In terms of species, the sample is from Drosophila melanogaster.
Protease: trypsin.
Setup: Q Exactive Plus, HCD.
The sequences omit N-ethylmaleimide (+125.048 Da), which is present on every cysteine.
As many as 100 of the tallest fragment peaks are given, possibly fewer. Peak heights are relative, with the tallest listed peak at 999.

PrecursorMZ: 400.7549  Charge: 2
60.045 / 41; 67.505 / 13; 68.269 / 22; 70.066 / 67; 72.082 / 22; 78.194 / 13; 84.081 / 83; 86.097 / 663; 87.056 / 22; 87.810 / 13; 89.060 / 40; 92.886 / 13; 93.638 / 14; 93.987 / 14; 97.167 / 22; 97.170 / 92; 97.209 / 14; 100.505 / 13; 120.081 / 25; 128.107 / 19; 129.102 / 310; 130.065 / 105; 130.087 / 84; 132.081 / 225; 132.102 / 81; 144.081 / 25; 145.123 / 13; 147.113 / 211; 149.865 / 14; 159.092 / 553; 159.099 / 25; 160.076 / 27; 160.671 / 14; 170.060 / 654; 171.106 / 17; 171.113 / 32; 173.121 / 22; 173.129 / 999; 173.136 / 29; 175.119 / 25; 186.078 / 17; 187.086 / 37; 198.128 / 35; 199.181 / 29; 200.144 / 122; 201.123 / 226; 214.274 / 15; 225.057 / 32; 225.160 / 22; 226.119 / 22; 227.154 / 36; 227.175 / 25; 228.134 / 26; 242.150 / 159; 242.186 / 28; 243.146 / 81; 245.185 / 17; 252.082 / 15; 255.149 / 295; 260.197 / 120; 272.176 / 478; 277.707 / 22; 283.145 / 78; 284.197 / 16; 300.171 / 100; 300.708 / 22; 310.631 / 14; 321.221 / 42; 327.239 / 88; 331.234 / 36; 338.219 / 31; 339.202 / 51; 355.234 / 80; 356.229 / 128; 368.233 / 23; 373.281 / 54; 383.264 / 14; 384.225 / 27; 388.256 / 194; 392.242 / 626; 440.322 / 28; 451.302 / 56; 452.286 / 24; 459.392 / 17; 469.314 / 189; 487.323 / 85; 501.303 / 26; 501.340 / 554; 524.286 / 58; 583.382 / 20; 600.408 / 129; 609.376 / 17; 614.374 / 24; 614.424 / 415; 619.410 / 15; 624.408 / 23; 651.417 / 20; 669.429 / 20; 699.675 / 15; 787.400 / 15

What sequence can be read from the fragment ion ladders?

Precursor m/z = 400.7549, charge = 2+, neutral mass = 799.495 Da.

y-ion ladder, read starting at the C-terminus, from H2O plus a proton (19.018):
y1 147.113: +128.095 = K
y2 260.197: +113.084 = L/I
y3 331.234: +71.037 = A
y4 388.256: +57.022 = G
y5 501.340: +113.084 = L/I
y6 614.424: +113.084 = L/I
Remaining mass between the last y ion and MH+: 186.08 = W

The peptide WLLGALK is the match, with a theoretical mass of 799.496 Da. The mass differences alone cannot distinguish L from I.

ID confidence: 0.99
Matched peaks: imm(K-NH3) at 84.08, imm(L/I) at 86.10, y1-H2O at 129.10, y1-NH3 at 130.09, y1 at 147.11, imm(W) at 159.09, internal LG at 171.11, internal LL-CO at 199.18, internal LL at 227.18, internal LGA at 242.15, y2-H2O at 242.19, y2 at 260.20, a2 at 272.18, internal LLG at 284.20, b2 at 300.17, y3 at 331.23, internal LLGA at 355.23, y4 at 388.26, precursor-NH3 2+ at 392.24, y5 at 501.34, y6 at 614.42